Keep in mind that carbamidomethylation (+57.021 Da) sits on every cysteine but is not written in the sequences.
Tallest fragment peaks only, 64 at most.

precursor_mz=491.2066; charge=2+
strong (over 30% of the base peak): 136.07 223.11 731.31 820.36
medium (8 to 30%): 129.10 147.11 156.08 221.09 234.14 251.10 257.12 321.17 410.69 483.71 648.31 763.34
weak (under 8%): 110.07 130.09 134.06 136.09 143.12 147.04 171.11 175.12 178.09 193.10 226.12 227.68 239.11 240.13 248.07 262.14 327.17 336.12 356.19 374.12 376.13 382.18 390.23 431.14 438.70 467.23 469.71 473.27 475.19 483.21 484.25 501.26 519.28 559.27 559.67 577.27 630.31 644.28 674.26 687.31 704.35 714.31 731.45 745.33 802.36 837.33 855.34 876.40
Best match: SYSCQVTH
Estimated confidence: 99%
PTMs: only the fixed ones
Molecular formula: C40H60N12O15S
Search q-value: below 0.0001
Neutral mass: 980.399 Da
Order taken from the database: S1-Y2
Interpreted peaks:
156.08: y1
257.12: y2
356.19: y3
484.25: y4
644.28: y5
731.31: y6
251.10: b2
239.11: y2-18
467.23: y4-17
223.11: a2
248.07: int SC
376.13: int SCQ
110.07: immonium H
136.07: immonium Y

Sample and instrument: Sample: Homo sapiens. Experimental condition: material: colon biopsy tissue; clinical group: severe ulcerative colitis; treatment: none (no infliximab history). Proteolysis was carried out with trypsin. Mass spectrometer Orbitrap Exploris 480, fragmentation HCD.